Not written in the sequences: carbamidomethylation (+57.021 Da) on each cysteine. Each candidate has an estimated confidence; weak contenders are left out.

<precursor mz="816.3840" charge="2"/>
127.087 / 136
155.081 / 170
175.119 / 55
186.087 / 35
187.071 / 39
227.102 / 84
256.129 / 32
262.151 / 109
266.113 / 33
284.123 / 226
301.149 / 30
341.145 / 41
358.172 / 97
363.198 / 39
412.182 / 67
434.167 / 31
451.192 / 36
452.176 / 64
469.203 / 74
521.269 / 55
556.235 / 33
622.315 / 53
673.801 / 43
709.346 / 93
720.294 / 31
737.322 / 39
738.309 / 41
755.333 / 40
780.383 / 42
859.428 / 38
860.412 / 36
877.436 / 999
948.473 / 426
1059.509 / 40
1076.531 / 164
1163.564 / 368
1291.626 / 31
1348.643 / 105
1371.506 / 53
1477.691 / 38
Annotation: 127.087: a2; 155.081: b2; 175.119: y1; 186.087: int. GQ; 187.071: int. EG; 227.102: int. PE; 256.129: a3; 266.113: b3-H2O; 284.123: b3; 341.145: b4; 363.198: y3; 412.182: int. PEGQ; 451.192: b5-H2O; 452.176: b5-NH3; 469.203: b5; 521.269: y5; 556.235: b6; 622.315: y6; 709.346: y7; 737.322: b8-H2O; 738.309: b8-NH3; 755.333: b8; 780.383: y8; 859.428: y9-H2O; 860.412: y9-NH3; 877.436: y9; 948.473: y10; 1059.509: y11-NH3; 1076.531: y11; 1163.564: y12; 1291.626: y13; 1348.643: y14; 1477.691: y15
Proposed peptide: GPEGQSQAPASTSASTR, probability 0.99
Modifications: none
Calculated monoisotopic mass: 1630.7547 Da
Error: -0.8 ppm
Share of listed intensity explained: 91%
Bonds covered: 13 of 16
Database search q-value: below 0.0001
Source protein: A-kinase anchor protein 13 (AKAP13, Q12802)
Residues: 2756-2772
Stretches of unproven order: G1-P2, S13-A14, S15-T16

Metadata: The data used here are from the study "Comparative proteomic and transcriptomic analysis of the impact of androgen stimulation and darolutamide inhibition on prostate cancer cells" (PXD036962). Sample species: Homo sapiens. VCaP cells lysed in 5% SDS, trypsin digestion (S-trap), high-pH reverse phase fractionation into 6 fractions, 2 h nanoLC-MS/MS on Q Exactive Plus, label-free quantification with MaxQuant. Sample details: strain: VCaP; material: prostate cancer cell line. The enzyme used for digestion was trypsin. Run on Q Exactive Plus, fragmented with HCD.